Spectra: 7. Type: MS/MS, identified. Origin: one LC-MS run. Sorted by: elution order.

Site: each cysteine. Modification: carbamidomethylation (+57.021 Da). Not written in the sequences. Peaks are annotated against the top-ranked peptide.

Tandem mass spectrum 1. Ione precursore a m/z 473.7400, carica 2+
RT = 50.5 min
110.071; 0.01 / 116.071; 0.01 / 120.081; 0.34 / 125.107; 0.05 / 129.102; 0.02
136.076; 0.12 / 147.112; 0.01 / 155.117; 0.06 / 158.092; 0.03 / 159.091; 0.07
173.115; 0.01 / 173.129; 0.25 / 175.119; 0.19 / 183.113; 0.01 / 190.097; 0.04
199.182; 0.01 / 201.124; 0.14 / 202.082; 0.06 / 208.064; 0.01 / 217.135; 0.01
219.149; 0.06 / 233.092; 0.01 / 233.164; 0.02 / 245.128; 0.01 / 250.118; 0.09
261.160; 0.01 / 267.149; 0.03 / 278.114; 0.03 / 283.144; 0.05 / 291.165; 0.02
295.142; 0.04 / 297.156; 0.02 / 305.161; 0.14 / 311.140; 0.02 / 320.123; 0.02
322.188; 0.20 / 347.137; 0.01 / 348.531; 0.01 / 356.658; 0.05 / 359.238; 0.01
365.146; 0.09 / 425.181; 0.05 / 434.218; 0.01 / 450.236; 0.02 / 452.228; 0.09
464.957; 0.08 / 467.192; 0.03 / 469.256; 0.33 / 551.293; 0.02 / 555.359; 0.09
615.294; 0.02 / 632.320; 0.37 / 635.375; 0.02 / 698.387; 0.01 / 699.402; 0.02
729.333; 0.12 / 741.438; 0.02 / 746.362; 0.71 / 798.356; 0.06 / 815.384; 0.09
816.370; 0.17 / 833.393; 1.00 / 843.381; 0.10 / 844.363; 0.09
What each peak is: y1 = 175.12; y2 = 322.19; y3 = 469.26; y4 = 632.32; y5 = 746.36; y6 = 833.39; b2 = 201.12; y1-NH3 = 158.09; y2-NH3 = 305.16; y3-NH3 = 452.23; y4-NH3 = 615.29; y5-NH3 = 729.33; y6-H2O = 815.38; y6-NH3 = 816.37; b2-H2O = 183.11; b3-H2O = 297.16; a2 = 173.13; int(SN) = 202.08; int(NY-CO) = 250.12; int(FF-CO) = 267.15; int(NY) = 278.11; int(YF-CO) = 283.14; int(FF) = 295.14; int(YF) = 311.14; int(SNY-H2O) = 347.14; int(SNY) = 365.15; int(NYF) = 425.18; imm(F) = 120.08; imm(Y) = 136.08
Proposed peptide: LSNYFFR
Certainty: good
Close rivals: none found
Chemical formula: C46H63N11O11
Intensity explained: 81%
Bonds covered: 6 of 6

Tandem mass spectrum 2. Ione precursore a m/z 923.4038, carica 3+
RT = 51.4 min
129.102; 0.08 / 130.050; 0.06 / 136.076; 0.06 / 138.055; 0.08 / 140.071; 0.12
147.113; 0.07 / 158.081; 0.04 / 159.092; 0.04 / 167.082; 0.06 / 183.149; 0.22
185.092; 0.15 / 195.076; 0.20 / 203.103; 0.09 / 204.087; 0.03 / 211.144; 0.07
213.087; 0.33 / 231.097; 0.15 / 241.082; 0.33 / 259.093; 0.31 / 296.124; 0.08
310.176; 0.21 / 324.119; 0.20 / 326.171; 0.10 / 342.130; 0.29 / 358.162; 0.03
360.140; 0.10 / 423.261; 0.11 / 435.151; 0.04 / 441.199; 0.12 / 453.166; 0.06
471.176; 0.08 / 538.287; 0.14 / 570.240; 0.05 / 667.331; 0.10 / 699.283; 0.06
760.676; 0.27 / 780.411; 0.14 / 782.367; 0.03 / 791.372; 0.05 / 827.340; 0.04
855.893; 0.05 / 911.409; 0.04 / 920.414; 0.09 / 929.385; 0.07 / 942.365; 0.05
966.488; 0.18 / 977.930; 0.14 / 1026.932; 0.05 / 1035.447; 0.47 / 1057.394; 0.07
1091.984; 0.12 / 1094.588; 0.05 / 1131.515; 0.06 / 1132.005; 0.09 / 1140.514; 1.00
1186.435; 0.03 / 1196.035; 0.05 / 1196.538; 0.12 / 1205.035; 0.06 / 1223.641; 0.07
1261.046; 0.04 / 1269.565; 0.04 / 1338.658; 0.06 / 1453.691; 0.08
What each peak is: y1 = 147.11; y2 = 310.18; y3 = 423.26; y4 = 538.29; y5 = 667.33; y6 = 780.41; y7 = 966.49; y8 = 1094.59; y9 = 1223.64; y10 = 1338.66; y11 = 1453.69; y12++ = 791.37; y13++ = 855.89; y14++ = 920.41; y15++ = 977.93; y16++ = 1035.45; y17++ = 1091.98; y18++ = 1140.51; y19++ = 1205.04; y20++ = 1269.57; b2 = 231.10; b3 = 360.14; y1-H2O = 129.10; y12-H2O++ = 782.37; y14-H2O++ = 911.41; y16-NH3++ = 1026.93; y18-H2O++ = 1131.52; y18-NH3++ = 1132.01; y19-H2O++ = 1196.04; y20-NH3++ = 1261.05; b2-H2O = 213.09; b3-H2O = 342.13; b4-H2O = 471.18; a2 = 203.10; int(PI-CO) = 183.15; int(PI) = 211.14; int(EE-H2O) = 241.08; int(EE) = 259.09; int(PID) = 326.17; int(LED) = 358.16; int(PIDD) = 441.20; int(PIDDE) = 570.24; int(PIDDEE) = 699.28; imm(Y) = 136.08; imm(W) = 159.09; y19-H2O++ isotope = 1196.54
Proposed peptide: ETEEPIDDEEQDDEKWLEDIYK
Certainty: firm
Close rivals: none found
Chemical formula: C119H174N26O50
Intensity explained: 79%
Bonds covered: 20 of 21

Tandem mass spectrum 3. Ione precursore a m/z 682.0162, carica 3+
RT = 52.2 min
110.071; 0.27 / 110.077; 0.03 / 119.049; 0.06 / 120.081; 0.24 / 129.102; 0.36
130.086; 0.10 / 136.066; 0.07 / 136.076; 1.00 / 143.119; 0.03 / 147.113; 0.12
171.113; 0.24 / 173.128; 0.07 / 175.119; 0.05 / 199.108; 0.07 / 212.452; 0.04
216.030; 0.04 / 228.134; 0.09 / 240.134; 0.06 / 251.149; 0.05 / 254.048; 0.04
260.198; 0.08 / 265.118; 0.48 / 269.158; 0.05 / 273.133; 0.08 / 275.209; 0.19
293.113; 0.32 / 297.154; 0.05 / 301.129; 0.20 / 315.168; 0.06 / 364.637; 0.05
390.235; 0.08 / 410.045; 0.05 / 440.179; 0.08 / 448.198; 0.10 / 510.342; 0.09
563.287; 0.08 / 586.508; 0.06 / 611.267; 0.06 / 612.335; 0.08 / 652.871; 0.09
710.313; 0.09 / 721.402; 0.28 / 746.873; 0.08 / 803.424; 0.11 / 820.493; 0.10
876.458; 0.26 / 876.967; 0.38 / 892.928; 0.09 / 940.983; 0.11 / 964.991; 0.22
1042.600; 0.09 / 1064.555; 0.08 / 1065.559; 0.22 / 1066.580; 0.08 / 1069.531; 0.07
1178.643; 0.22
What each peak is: y1 = 147.11; y2 = 260.20; y4 = 510.34; y8 = 1042.60; y10++ = 652.87; y11++ = 721.40; y13++ = 876.46; y14++ = 940.98; b2 = 293.11; b3 = 440.18; b13++ = 892.93; y1-H2O = 129.10; y1-NH3 = 130.09; a2 = 265.12; int(HL) = 251.15; int(YH-CO) = 273.13; int(YH) = 301.13; int(FYH) = 448.20; imm(H) = 110.07; imm(F) = 120.08; imm(Y) = 136.08; y13++ isotope = 876.97
Proposed peptide: YEFYHYVKEQFHLLK
Certainty: firm
Close rivals: none found
Chemical formula: C101H138N22O24
Intensity explained: 62%
Bonds covered: 9 of 14

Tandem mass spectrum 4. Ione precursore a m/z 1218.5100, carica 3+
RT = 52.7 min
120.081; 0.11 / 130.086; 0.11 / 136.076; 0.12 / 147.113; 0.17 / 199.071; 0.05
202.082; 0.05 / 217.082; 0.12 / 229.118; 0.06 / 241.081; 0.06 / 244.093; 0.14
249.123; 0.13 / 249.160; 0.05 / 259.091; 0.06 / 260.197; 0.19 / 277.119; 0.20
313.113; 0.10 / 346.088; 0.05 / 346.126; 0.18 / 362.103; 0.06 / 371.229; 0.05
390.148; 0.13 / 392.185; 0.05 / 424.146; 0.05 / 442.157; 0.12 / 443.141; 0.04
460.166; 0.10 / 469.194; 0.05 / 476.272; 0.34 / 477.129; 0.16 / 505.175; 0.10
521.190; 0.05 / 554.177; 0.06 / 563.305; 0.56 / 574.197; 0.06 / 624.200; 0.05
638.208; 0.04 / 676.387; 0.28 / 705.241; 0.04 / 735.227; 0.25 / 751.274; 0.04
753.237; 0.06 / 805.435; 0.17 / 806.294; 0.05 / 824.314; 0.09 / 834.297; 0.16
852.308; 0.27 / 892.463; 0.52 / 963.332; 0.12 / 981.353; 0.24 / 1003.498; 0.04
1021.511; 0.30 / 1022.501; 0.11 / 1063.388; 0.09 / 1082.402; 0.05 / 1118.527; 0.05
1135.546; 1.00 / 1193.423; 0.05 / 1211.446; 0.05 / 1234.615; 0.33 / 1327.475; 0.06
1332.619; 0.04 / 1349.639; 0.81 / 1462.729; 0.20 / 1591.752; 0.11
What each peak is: y1 = 147.11; y2 = 260.20; y4 = 476.27; y5 = 563.31; y6 = 676.39; y7 = 805.44; y8 = 892.46; y9 = 1021.51; y10 = 1135.55; y11 = 1234.62; y12 = 1349.64; y13 = 1462.73; b2 = 277.12; b5 = 638.21; b6 = 753.24; b7 = 852.31; b8 = 981.35; b9 = 1082.40; b10 = 1211.45; y1-NH3 = 130.09; y3-H2O = 371.23; y9-H2O = 1003.50; y10-NH3 = 1118.53; y12-NH3 = 1332.62; b3-H2O = 390.15; b4-H2O = 505.18; b6-H2O = 735.23; b7-H2O = 834.30; b8-H2O = 963.33; b10-H2O = 1193.42; a2 = 249.12; a7 = 824.31; int(SE-H2O) = 199.07; int(NS) = 202.08; int(SE) = 217.08; int(VE) = 229.12; int(EE-H2O) = 241.08; int(EN) = 244.09; int(EE) = 259.09; int(DDD) = 346.09; int(TED) = 346.13; int(MDD) = 362.10; int(EENS) = 460.17; int(MDDD) = 477.13; int(EDFE) = 521.19; imm(F) = 120.08
Proposed peptide: EFMDDDVETEDFEENSEEIDVNESELSSEIK as its M+1 isotope
Certainty: good
Close rivals: none found
Chemical formula: C151H226N34O69S
Intensity explained: 87%
Bonds covered: 19 of 30

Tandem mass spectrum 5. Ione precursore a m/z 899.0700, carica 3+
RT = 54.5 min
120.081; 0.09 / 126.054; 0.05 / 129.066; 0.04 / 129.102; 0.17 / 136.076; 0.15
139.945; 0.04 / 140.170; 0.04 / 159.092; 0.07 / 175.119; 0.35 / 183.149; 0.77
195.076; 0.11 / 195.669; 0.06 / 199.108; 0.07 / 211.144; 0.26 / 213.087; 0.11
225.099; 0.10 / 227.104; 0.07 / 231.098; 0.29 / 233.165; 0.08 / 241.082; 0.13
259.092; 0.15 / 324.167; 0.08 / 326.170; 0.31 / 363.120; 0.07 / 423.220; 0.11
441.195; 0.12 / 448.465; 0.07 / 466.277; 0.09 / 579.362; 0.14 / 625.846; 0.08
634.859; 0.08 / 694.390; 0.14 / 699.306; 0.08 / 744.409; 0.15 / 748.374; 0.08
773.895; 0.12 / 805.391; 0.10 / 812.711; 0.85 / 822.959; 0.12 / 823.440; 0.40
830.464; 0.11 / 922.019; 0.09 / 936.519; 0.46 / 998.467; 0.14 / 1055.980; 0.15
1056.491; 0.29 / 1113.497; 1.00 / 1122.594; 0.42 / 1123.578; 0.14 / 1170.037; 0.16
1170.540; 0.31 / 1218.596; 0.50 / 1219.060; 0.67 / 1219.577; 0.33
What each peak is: y1 = 175.12; y3 = 466.28; y4 = 579.36; y5 = 694.39; y7 = 936.52; y8 = 1122.59; y9++ = 625.85; y12++ = 805.39; y15++ = 998.47; y16++ = 1055.98; y17++ = 1113.50; y18++ = 1170.04; y19+++ = 812.71; b2 = 259.09; b2-H2O = 241.08; a2 = 231.10; int(PID) = 326.17; int(PIDD) = 441.20; imm(Y) = 136.08; imm(W) = 159.09; y16++ isotope = 1056.49; y18++ isotope = 1170.54
Proposed peptide: EEPIDDEEQDDEKWLEDIYKR as its M+1 isotope
Certainty: good
Close rivals: none found
Chemical formula: C116H172N28O46
Intensity explained: 53%
Bonds covered: 13 of 20

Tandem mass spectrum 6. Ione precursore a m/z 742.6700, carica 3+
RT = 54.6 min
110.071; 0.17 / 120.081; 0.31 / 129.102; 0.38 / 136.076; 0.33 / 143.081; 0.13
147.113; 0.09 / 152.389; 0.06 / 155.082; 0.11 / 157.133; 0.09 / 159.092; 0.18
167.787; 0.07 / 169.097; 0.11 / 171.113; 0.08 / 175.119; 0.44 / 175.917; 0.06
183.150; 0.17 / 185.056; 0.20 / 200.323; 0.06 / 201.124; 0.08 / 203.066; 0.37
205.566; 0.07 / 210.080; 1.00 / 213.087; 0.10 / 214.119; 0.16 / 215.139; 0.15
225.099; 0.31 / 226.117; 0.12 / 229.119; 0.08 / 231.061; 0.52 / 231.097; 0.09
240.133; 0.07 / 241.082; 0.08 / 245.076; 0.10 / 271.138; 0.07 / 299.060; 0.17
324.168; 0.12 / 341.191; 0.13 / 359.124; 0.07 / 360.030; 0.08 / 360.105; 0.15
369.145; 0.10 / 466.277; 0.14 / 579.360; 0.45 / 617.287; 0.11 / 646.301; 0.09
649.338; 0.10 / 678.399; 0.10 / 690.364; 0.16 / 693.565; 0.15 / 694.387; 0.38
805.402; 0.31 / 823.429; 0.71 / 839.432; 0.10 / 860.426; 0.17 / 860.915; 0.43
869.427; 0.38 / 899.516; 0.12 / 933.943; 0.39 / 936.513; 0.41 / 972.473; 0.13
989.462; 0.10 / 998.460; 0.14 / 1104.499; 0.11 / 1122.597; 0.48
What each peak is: y1 = 175.12; y3 = 466.28; y4 = 579.36; y5 = 694.39; y6 = 823.43; y7 = 936.51; y8 = 1122.60; y10++ = 690.36; y12++ = 805.40; y13++ = 869.43; y14++ = 933.94; y15++ = 998.46; b2 = 231.06; b3 = 360.11; y13-H2O++ = 860.43; y13-NH3++ = 860.92; y15-H2O++ = 989.46; a2 = 203.07; int(DI-CO) = 201.12; int(DI) = 229.12; int(DE) = 245.08; imm(Y) = 136.08; imm(W) = 159.09
Proposed peptide: DDEEQDDEKWLEDIYKR
Certainty: firm
Close rivals: none found
Chemical formula: C95H140N24O38
Intensity explained: 54%
Bonds covered: 12 of 16

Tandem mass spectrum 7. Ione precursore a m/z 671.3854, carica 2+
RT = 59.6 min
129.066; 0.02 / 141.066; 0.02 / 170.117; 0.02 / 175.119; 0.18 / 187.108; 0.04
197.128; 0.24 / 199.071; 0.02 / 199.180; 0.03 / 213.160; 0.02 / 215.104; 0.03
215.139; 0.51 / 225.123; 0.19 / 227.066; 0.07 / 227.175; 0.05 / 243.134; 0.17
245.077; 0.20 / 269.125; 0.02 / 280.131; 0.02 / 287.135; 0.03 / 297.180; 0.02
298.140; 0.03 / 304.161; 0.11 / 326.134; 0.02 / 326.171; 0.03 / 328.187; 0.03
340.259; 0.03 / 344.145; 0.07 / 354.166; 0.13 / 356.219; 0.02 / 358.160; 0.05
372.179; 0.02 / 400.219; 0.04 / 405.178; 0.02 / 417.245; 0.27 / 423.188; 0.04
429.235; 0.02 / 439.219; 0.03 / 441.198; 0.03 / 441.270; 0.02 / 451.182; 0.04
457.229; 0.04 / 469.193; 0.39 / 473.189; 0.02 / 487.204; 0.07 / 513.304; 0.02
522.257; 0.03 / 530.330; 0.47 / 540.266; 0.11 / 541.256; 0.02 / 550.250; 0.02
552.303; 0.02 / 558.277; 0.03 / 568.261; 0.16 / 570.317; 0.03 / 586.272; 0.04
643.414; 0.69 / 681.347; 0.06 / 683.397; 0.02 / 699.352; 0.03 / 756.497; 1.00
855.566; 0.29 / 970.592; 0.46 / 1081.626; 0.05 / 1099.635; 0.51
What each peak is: y1 = 175.12; y2 = 304.16; y3 = 417.25; y4 = 530.33; y5 = 643.41; y6 = 756.50; y7 = 855.57; y8 = 970.59; y9 = 1099.64; b2 = 243.13; b3 = 372.18; b4 = 487.20; b5 = 586.27; b6 = 699.35; y2-NH3 = 287.14; y3-NH3 = 400.22; y4-NH3 = 513.30; y9-H2O = 1081.63; b2-H2O = 225.12; b3-H2O = 354.17; b4-H2O = 469.19; b5-H2O = 568.26; b6-H2O = 681.35; a2 = 215.14; a5 = 558.28; int(DV-CO) = 187.11; int(LL-CO) = 199.18; int(VL) = 213.16; int(DV) = 215.10; int(ED-H2O) = 227.07; int(LL) = 227.18; int(ED) = 245.08; int(EDV-H2O) = 326.13; int(DVL) = 328.19; int(LLL) = 340.26; int(EDV) = 344.15; int(LLE) = 356.22; int(LED) = 358.16; int(DVLL) = 441.27; int(LEDV) = 457.23
Proposed peptide: ELEDVLLLLER
Certainty: firm
Close rivals: none found
Chemical formula: C60H104N14O20
Intensity explained: 88%
Bonds covered: 9 of 10

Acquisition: Source organism: Homo sapiens. The experiment used HCD for fragmentation.